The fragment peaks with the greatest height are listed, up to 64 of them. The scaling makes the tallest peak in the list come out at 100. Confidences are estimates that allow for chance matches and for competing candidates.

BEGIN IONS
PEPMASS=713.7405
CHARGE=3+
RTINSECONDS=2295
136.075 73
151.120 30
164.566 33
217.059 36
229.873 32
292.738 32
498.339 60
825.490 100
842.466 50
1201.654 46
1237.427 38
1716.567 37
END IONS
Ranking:
1) VMNRLDIPVYLGAAQPLLR - 0.60
Ions assigned:
y8 825.490
Y immonium 136.075
y4 498.339
b7 842.466
b10 1201.654

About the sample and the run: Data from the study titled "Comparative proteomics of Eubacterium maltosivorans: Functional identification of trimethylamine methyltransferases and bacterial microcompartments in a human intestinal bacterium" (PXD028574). The sample was obtained from Eubacterium maltosivorans. Recorded for this sample: material: cells; medium: basal medium with 2.5 g/L peptone and 2.5 g/L yeast extract; time: late exponential phase. The proteins had been digested by trypsin. Instrument: Orbitrap Exploris 480, HCD.